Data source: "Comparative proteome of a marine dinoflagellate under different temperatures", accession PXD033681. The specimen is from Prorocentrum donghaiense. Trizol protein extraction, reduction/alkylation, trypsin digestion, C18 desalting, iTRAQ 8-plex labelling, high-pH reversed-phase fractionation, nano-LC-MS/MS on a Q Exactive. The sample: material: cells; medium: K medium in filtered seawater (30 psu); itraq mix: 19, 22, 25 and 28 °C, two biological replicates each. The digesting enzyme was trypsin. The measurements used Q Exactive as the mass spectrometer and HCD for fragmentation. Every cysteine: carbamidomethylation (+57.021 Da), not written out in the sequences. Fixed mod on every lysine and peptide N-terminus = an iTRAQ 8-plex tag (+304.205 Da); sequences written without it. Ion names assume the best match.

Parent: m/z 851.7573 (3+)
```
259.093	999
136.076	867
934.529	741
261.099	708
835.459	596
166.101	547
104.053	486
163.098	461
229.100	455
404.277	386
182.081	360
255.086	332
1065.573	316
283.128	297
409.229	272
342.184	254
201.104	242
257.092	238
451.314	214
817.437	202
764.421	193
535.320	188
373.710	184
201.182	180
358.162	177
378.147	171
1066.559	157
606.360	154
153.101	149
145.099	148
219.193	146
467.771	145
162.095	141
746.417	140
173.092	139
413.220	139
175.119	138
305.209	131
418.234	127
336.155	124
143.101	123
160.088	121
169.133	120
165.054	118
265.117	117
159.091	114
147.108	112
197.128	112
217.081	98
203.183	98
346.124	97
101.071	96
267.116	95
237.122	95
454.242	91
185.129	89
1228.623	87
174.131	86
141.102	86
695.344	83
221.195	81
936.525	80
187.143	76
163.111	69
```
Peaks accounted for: 182.081 = y1 +Y; 283.128 = y2 +T; 695.344 = y6; 404.277 = b1 +V; 535.320 = b2 +M; 606.360 = b3 +A; 764.421 = b5 +GT; 835.459 = b6 +A; 934.529 = b7 +V; 1065.573 = b8 +M; 1228.623 = b9 +Y; 265.117 = y2-H2O; 336.155 = y3-H2O; 746.417 = b5-H2O; 342.184 = internal PML; 346.124 = internal TDE; 413.220 = internal APML; 104.053 = imm M; 136.076 = imm Y; 305.209 = tag ion
Match: VMAGTAVMYTLTDEAPMLATY 99%
Modified residues: only the fixed ones; Calculated monoisotopic mass: 2552.2519 Da; Precursor error: -0.7 ppm; Backbone bonds with an ion: 11 of 20; Observed mass: 2552.250 Da; Cleavage: one end was not made by the enzyme; Residues whose order the peaks leave open: G4-T5, T10-A15, P16-A19